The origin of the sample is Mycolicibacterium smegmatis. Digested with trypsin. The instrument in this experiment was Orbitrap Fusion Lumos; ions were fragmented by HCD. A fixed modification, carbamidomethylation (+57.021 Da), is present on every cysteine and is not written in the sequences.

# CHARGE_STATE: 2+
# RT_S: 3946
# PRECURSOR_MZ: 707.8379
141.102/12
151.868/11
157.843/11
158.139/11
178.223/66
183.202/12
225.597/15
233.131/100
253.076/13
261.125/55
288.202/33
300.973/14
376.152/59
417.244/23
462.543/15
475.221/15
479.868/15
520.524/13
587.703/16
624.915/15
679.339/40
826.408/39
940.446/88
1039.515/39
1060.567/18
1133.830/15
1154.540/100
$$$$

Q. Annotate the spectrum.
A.
  288.202 y2
  417.244 y3
  679.339 y5
  826.408 y6
  940.446 y7
  1039.515 y8
  1154.540 y9
  261.125 b2
  376.152 b3
  475.221 b4
  233.131 a2

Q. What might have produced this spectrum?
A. M(ox)LDVNFFDELR
Conf.: 99%

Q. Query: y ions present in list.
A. y2, y3, y5, y6, y7, y8 and y9.

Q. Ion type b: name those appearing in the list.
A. b2, b3 and b4.

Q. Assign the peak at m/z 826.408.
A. The ion at m/z 826.408 is y6, corresponding to the last 6 residues (FFDELR), charge 1+.